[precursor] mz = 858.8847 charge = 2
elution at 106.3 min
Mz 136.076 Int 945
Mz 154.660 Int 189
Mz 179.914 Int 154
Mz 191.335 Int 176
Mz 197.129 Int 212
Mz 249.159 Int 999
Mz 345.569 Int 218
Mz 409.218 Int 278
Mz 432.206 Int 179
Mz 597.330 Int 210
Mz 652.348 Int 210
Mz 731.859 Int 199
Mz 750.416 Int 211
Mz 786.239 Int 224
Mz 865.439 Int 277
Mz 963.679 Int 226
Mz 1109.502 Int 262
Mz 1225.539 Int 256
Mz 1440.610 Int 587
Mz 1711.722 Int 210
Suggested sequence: IYSEDEEDVLDSFR
Probability correct: 60%
Observed mass: 1715.755 Da
Peak labels:
249.159  a2
136.076  imm Y
1440.610  y12
409.218  y3
1109.502  y9

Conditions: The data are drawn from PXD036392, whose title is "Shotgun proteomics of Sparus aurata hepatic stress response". Sample from Sparus aurata. Protein cleavage by trypsin. Tandem mass spectra were obtained on Q Exactive.